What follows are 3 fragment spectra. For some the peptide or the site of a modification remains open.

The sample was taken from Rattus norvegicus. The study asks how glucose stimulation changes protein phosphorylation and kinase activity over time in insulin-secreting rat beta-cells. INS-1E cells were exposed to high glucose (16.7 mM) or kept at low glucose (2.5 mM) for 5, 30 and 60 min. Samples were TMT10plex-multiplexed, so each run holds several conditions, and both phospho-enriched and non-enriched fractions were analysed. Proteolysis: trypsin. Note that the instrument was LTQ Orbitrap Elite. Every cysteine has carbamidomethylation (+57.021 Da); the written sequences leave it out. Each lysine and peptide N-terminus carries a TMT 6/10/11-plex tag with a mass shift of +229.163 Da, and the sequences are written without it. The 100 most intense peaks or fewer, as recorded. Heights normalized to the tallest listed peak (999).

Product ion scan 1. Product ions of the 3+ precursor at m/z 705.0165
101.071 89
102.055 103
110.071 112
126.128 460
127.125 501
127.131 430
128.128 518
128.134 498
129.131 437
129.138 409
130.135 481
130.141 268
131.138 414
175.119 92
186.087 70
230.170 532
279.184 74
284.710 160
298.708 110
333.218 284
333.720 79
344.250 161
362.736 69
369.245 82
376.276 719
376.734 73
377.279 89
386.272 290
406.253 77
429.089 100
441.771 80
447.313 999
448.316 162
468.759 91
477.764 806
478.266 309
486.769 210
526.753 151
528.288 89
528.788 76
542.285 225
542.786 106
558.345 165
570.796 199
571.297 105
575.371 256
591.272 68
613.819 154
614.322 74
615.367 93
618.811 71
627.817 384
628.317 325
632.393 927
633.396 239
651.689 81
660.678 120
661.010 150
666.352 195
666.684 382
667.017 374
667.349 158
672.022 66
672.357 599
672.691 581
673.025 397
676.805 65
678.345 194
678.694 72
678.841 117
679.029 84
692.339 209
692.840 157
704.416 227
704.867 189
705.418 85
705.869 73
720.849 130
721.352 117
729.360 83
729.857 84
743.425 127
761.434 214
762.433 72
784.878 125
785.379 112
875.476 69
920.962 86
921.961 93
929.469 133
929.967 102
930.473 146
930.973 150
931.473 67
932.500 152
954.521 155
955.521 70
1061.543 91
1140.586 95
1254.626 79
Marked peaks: 376.276 y1 +K, 447.313 y2 +A, 575.371 y3 +Q, 632.393 y4 +G, 761.434 y5 +E, 875.476 y6 +N, 932.500 y7 +G, 1061.543 y8 +E, 386.272 b1 +R, 298.708 b3 2+ +PL, 526.753 b7 2+, 591.272 b8 2+ +E, 676.805 b10 2+ +GN, 558.345 y3-NH3, 615.367 y4-NH3, 743.425 y5-H2O, 333.218 b4-H3PO4 2+, 376.734 b5-H3PO4 2+, 954.521 b7-H3PO4, 477.764 b7-H3PO4 2+, 542.285 b8-H3PO4 2+, 1140.586 b9-H3PO4, 570.796 b9-H3PO4 2+, 1254.626 b10-H3PO4, 627.817 b10-H3PO4 2+, 692.339 b11-H3PO4 2+, 720.849 b12-H3PO4 2+, 784.878 b13-H3PO4 2+, 672.357 precursor-H3PO4 3+, 186.087 internal GQ, 101.071 Imm-Q, 102.055 Imm-E, 230.170 cleaved tag, 126.128 reporter, 127.125 reporter, 127.131 reporter, 128.128 reporter, 128.134 reporter, 129.131 reporter, 129.138 reporter, 130.135 reporter, 130.141 reporter, 131.138 reporter, 333.720 b4-H3PO4 2+ isotope, 377.279 y1 isotope, 448.316 y2 isotope, 478.266 b7-H3PO4 2+ isotope, 542.786 b8-H3PO4 2+ isotope, 571.297 b9-H3PO4 2+ isotope, 628.317 b10-H3PO4 2+ isotope, 633.396 y4 isotope, 672.691 precursor-H3PO4 3+ isotope, 673.025 precursor-H3PO4 3+ 2nd isotope, 692.840 b11-H3PO4 2+ isotope, 721.352 b12-H3PO4 2+ isotope, 762.433 y5 isotope, 785.379 b13-H3PO4 2+ isotope, 955.521 b7-H3PO4 isotope
Likeliest peptide: RPLS(+79.97)SSDEGNEGQAK
Chance of being right: 95%
Chemical formula: C78[13C]8H144N23[15N]2O34P
Precursor mass error: +1.1 ppm
Precursor neutral mass: 2112.028 Da
Order not shown by the fragments: P2-L3, S4-D7

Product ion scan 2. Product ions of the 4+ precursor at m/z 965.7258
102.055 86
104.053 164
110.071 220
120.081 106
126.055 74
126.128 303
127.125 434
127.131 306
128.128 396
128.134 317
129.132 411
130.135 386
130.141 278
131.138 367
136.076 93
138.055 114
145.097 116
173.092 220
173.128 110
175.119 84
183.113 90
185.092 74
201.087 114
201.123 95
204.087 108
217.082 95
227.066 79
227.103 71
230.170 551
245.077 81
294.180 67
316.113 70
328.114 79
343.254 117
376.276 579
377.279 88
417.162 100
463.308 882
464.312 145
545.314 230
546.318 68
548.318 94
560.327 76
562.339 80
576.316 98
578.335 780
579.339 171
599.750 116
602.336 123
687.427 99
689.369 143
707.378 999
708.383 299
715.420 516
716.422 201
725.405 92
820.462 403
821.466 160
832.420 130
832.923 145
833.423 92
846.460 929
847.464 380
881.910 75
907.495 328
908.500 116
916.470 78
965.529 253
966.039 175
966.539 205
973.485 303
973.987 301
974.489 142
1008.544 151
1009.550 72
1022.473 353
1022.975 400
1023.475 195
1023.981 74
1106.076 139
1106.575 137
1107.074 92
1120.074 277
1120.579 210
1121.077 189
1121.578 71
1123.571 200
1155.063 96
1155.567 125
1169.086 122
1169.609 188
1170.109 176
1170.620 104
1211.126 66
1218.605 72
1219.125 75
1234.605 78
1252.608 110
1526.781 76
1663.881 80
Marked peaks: 376.276 y1 +K, 463.308 y2 +S, 578.335 y3 +D, 707.378 y4 +E, 820.462 y5 +L, 907.495 y6 +S, 1008.544 y7 +T, 1123.571 y8 +D, 1252.608 y9 +E, 343.254 b1 +L, 545.314 b3 +SD, 602.336 b4 +G, 715.420 b5 +L, 846.460 b6 +M, 1022.473 b18 2+, 1218.605 b22 2+, 560.327 y3-H2O, 689.369 y4-H2O, 1234.605 y9-H2O, 1526.781 b13-H3PO4, 832.420 b14-H3PO4 2+, 916.470 b16-H3PO4 2+, 973.485 b18-H3PO4 2+, 1120.074 b21-H3PO4 2+, 1169.609 b22-H3PO4 2+, 687.427 a5, 145.097 internal TA-CO, 173.092 internal TA, 173.128 internal SI-CO, 183.113 internal SI-H2O, 201.087 internal AE, 201.123 internal SI, 217.082 internal DT, 227.066 internal ED-H2O, 245.077 internal ED, 294.180 internal PPV, 316.113 internal AED, 417.162 internal TAED, 102.055 Imm-E, 104.053 Imm-M, 110.071 Imm-H, 230.170 cleaved tag, 126.128 reporter, 127.125 reporter, 127.131 reporter, 128.128 reporter, 128.134 reporter, 129.132 reporter, 130.135 reporter, 130.141 reporter, 131.138 reporter, 377.279 y1 isotope, 464.312 y2 isotope, 546.318 b3 isotope, 579.339 y3 isotope, 708.383 y4 isotope, 716.422 b5 isotope, 821.466 y5 isotope, 832.923 b14-H3PO4 2+ isotope, 833.423 b14-H3PO4 2+ 2nd isotope, 847.464 b6 isotope, 908.500 y6 isotope, 973.987 b18-H3PO4 2+ isotope, 974.489 b18-H3PO4 2+ 2nd isotope, 1009.550 y7 isotope, 1022.975 b18 2+ isotope, 1023.475 b18 2+ 2nd isotope, 1023.981 b18 2+ 3rd isotope, 1120.579 b21-H3PO4 2+ isotope, 1121.077 b21-H3PO4 2+ 2nd isotope, 1121.578 b21-H3PO4 2+ 3rd isotope, 1170.109 b22-H3PO4 2+ isotope, 1170.620 b22-H3PO4 2+ 2nd isotope
Likeliest peptide: LSDGLMPS(+79.97)QGSIEHPAGGPPVVTAEDTSLEDSK
Chance of being right: 60%
Next best: LSDGLMPSQGS(+79.97)IEHPAGGPPVVTAEDTSLEDSK (40%)
Too few site-determining ions to place the modification firmly.
Precursor neutral mass: 3858.874 Da

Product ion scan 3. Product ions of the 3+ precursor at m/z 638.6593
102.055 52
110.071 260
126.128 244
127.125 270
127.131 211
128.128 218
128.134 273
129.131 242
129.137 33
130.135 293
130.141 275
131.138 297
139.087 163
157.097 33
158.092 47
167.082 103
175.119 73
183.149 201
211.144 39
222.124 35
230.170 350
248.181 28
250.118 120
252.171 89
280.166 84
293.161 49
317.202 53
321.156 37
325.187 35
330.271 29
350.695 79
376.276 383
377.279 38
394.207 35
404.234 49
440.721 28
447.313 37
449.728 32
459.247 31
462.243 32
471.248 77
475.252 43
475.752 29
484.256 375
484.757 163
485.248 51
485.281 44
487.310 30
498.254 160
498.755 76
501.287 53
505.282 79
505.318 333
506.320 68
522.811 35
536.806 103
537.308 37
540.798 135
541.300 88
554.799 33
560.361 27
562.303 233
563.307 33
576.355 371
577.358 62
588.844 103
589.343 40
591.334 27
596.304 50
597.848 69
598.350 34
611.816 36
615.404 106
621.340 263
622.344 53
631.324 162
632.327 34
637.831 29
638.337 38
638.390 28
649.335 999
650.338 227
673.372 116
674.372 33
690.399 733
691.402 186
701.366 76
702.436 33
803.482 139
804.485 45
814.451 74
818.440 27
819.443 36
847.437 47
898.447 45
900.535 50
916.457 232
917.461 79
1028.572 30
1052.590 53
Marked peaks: 376.276 y1 +K, 505.318 y2 +E, 576.355 y3 +A, 690.399 y4 +N, 803.482 y5 +I, 900.535 y6 +P, 317.202 b1 +S, 404.234 b2 +S, 505.282 b3 +T, 562.303 b4 +G, 649.335 b5 +S, 847.437 b7 +PT, 487.310 y2-H2O, 280.166 y3-NH3 2+, 673.372 y4-NH3, 485.281 y7-H3PO4 2+, 631.324 b5-H2O, 916.457 b8-H3PO4, 621.340 a5, 819.443 a7, 183.149 internal PI-CO, 211.144 internal PI, 325.187 internal PIN, 102.055 Imm-E, 230.170 cleaved tag, 126.128 reporter, 127.125 reporter, 127.131 reporter, 128.128 reporter, 128.134 reporter, 129.131 reporter, 129.137 reporter, 130.135 reporter, 130.141 reporter, 131.138 reporter, 377.279 y1 isotope, 506.320 y2 isotope, 563.307 b4 isotope, 577.358 y3 isotope, 622.344 a5 isotope, 632.327 b5-H2O isotope, 650.338 b5 isotope, 674.372 y4-NH3 isotope, 691.402 y4 isotope, 804.485 y5 isotope, 917.461 b8-H3PO4 isotope
Likeliest peptide: SSTGSPTS(+79.97)PINAEK
Chance of being right: 99%
Chemical formula: C72[13C]8H135N18[15N]2O31P
Precursor mass error: +0.6 ppm
Precursor neutral mass: 1912.956 Da
Order not shown by the fragments: P6-T7